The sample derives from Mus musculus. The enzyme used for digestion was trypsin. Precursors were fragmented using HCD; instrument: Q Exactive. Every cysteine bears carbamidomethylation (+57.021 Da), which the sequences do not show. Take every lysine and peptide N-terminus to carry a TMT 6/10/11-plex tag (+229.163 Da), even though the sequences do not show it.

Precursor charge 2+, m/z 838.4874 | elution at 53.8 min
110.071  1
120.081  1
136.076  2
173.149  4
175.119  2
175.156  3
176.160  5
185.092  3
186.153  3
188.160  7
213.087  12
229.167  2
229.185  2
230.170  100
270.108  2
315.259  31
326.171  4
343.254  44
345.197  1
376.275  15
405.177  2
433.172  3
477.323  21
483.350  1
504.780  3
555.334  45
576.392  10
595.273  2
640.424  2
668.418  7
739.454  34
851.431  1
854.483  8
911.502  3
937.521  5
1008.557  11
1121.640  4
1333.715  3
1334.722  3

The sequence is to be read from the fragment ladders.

The neutral mass is 1674.960 Da for the 2+ precursor at m/z 838.4874.

Take water plus a proton (19.018) as the start and read the y series from the C-terminus:
y1 376.275: +357.257 = K(+229.16)
y2 477.323: +101.048 = T
y3 576.392: +99.069 = V
y4 739.454: +163.062 = Y
y5 854.483: +115.029 = a gap consistent with D
y6 911.502: +57.019 = G
y7 1008.557: +97.055 = P
y8 1121.640: +113.083 = L/I
y10 1333.715: +212.075 = possibly D + P (order not shown)
MH+ exceeds the last y ion by 342.25, corresponding to L/I with the terminal +229.16

b series, read from the N-terminus, beginning at a proton (1.007):
b1 343.254: +342.247 = L/I with the terminal +229.16
b3 555.334: +212.080 = possibly D + P (order not shown)
b4 668.418: +113.084 = L/I
b ion 937.521: +269.103 = an open gap

Result: L[gap 212.080]LPG[gap 115.029]YVTK, incomplete where a mass is shown. I and L are not distinguished.

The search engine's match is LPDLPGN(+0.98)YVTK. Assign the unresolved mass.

The gap of 212.080 is PD, calculated 212.080.
The gap of 115.029 is N(+0.98), calculated 115.027.
Total: 1674.960 Da calculated, 1674.960 Da from the precursor.

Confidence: 99%
Fragment assignments: imm(Y) (136.076), int(PD-CO) (185.092), int(PD) (213.087), cleaved tag (230.170), int(PGN(+0.98)) (270.108), a1 (315.259), int(PDL) (326.171), b1 (343.254), y1 (376.275), int(PGN(+0.98)Y) (433.172), y2 (477.323), y7++ (504.780), b3 (555.334), y3 (576.392), int(PDLPGN(+0.98)) (595.273), a4 (640.424), b4 (668.418), y4 (739.454), y5 (854.483), y6 (911.502), b7 (937.521), y7 (1008.557), y8 (1121.640), y10 (1333.715), y10 iso1 (1334.722)